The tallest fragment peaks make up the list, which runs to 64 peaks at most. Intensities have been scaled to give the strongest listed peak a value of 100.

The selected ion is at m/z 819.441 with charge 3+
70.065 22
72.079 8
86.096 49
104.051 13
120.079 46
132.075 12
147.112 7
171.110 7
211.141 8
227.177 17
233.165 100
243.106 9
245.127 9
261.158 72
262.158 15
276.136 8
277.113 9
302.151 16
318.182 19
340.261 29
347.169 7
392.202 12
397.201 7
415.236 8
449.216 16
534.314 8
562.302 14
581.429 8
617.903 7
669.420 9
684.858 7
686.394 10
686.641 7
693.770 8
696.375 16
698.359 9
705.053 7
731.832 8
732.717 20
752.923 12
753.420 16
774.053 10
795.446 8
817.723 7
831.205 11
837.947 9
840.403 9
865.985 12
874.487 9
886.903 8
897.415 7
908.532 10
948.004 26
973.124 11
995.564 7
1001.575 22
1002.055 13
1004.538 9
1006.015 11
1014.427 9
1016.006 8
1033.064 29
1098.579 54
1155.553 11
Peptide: FIMGLFENPLADLSLVNQLGHK
Chance of being right: 0.99
Chemical formula: C113H178N28O31S
Theoretical neutral mass: 2455.2934 Da
Bond coverage: 11 of 21
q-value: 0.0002
Source protein: beta-glucosidase (L484_009351, W9RE06)
Residues whose order the peaks leave open: F1-I2, E7-N8, P9-L13, N17-H21
Annotated peaks:
70.065 22 imm(P)
72.079 8 imm(V)
86.096 49 imm(L/I)
104.051 13 imm(M)
120.079 46 imm(F)
132.075 12 unassigned
147.112 7 y1
171.110 7 unassigned
211.141 8 unassigned
227.177 17 unassigned
233.165 100 a2
243.106 9 int NQ
245.127 9 unassigned
261.158 72 b2
262.158 15 unassigned
276.136 8 unassigned
277.113 9 unassigned
302.151 16 int IMG
318.182 19 int GLF
340.261 29 unassigned
347.169 7 unassigned
392.202 12 b3
397.201 7 unassigned
415.236 8 int IMGL
449.216 16 b4
534.314 8 a5
562.302 14 b5
581.429 8 unassigned
617.903 7 unassigned
669.420 9 unassigned
684.858 7 unassigned
686.394 10 unassigned
686.641 7 unassigned
693.770 8 unassigned
696.375 16 y6
698.359 9 unassigned
705.053 7 unassigned
731.832 8 unassigned
732.717 20 y20^3+
752.923 12 y14^2+
753.420 16 y14^2+ iso1
774.053 10 unassigned
795.446 8 y7
817.723 7 unassigned
831.205 11 unassigned
837.947 9 unassigned
840.403 9 unassigned
865.985 12 unassigned
874.487 9 y16^2+
886.903 8 unassigned
897.415 7 unassigned
908.532 10 y8
948.004 26 y17^2+
973.124 11 unassigned
995.564 7 y9
1001.575 22 unassigned
1002.055 13 unassigned
1004.538 9 y18^2+
1006.015 11 unassigned
1014.427 9 unassigned
1016.006 8 unassigned
1033.064 29 y19^2+
1098.579 54 y20^2+
1155.553 11 unassigned

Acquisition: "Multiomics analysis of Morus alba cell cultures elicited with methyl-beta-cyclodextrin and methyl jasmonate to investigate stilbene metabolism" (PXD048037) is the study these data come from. Biological source: Morus alba. Experimental condition: material: suspension culture cells; extract: total protein, phenol extraction, tryptic digest. The peptides come from proteins digested with trypsin. Spectra from 6550 iFunnel Q-TOF LC/MS, fragmentation method CID.